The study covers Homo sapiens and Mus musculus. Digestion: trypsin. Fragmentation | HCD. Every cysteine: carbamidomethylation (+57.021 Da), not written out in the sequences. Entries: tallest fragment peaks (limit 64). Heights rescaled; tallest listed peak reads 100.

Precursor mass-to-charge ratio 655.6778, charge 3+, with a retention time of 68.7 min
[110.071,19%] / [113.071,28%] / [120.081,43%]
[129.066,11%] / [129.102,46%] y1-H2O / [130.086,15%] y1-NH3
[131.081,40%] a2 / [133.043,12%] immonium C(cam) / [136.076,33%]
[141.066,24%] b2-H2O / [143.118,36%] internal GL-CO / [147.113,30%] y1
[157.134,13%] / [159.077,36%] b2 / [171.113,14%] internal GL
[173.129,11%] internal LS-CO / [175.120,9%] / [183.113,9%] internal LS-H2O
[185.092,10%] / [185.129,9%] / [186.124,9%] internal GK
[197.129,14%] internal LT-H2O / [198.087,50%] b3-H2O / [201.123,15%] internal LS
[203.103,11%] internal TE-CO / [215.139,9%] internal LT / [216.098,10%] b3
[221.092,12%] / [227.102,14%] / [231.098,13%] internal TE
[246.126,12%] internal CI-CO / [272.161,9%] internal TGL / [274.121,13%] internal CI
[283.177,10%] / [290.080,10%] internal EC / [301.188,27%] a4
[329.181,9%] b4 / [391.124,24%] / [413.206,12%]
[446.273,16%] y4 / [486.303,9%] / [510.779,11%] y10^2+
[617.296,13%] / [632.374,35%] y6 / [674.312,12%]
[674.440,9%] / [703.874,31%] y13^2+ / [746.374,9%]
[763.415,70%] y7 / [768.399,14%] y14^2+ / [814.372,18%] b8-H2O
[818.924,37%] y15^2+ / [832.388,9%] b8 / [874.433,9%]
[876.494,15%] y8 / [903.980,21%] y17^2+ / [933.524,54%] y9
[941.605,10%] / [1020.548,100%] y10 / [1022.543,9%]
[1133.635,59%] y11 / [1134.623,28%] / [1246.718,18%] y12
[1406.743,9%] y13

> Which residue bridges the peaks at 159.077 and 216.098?
The two peaks differ by 57.021; this matches glycine (G), residue mass 57.021.

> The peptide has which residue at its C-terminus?
Lysine, symbol K.

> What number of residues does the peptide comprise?
19 residues.

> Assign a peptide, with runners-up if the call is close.
GTGLTECILSGIMSVNGKK, very high, 99%

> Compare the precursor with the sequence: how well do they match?
The expected m/z is 655.6763, making the error +2.3 ppm.